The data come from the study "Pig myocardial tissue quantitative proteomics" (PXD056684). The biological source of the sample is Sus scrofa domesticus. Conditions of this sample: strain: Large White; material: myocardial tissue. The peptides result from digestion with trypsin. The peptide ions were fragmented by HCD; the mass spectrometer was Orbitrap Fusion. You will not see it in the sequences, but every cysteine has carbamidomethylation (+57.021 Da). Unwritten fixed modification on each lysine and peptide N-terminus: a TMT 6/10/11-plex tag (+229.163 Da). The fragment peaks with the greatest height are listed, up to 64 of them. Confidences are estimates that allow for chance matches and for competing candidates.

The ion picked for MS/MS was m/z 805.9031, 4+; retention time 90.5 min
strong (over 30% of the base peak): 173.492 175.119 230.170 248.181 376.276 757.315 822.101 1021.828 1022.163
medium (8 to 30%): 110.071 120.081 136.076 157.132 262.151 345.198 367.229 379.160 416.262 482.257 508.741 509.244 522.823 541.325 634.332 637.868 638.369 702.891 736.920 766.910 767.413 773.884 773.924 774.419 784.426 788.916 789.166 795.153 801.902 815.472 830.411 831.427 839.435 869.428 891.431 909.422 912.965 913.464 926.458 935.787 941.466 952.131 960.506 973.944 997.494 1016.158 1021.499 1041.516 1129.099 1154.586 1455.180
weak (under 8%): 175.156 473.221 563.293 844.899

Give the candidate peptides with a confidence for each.
HDCDLLREQYEEETEAKAELQR [0.99]

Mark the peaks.
imm. H (110.071), imm. Y (136.076), y1 (175.119), cleaved tag (230.170), b1 (367.229), b4^2 (379.160), y3 (416.262), b2 (482.257), y7^2 (522.823), y9^2 (637.868), y9^2 iso1 (638.369), b4 (757.315), y11^2 (766.910), y11^2 iso1 (767.413), y18^3 (822.101), y12^2 (831.427), b11^2 (844.899), b12^2 (909.422), y13^2 (912.965), y13^2 iso1 (913.464), b19^3 (935.787), y21^3 (952.131), b13^2 (973.944), b21^3 (1016.158), y15^2 (1041.516)

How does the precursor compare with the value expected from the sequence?
By calculation the m/z is 805.9041, which means an error of -1.2 ppm.

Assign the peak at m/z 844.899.
The signal at m/z 844.899 corresponds to b11^2, namely the first 11 residues (HDCDLLREQYE), charge 2+.

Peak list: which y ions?
y1, y3, y7, y9, y11, y12, y13, y15, y18 and y21.